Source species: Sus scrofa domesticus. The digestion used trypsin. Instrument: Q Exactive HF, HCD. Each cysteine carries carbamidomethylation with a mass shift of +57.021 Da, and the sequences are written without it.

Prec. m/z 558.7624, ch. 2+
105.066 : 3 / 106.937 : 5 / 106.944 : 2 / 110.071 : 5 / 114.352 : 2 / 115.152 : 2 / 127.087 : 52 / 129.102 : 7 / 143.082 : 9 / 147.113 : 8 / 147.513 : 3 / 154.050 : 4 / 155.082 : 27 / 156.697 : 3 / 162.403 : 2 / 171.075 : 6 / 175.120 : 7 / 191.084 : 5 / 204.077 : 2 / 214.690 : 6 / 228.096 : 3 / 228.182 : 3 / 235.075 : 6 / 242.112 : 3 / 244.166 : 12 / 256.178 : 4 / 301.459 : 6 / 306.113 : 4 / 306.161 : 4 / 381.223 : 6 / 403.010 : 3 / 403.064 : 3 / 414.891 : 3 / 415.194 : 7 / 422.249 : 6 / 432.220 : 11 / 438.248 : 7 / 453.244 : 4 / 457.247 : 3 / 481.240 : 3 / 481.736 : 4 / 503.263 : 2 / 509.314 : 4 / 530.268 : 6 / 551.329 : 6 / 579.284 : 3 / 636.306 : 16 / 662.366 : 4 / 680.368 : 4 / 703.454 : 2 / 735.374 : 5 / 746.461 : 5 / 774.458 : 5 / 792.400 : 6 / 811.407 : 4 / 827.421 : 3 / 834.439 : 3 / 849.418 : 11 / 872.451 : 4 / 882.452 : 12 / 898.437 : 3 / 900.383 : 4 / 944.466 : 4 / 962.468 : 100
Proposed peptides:
#1 SM(ox)AMELGPHK (fairly confident)
Modified residues: oxidation on M2
Elemental formula: C46H77N13O15S2
Theoretical neutral mass: 1115.5104 Da
Cleavages seen: 7 of 9
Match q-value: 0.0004
Neutral mass: 1115.510 Da
Labelled peaks: y(1) = 147.113, y(3) = 381.223, y(4) = 438.248, y(5) = 551.329, y(6) = 680.368, y(7) = 811.407, y(8) = 882.452, b(2) = 235.075, b(3) = 306.113, y(1)-18 = 129.102, y(6)-18 = 662.366, b(2)-64 = 171.075, b(3)-64 = 242.112, Imm-H = 110.071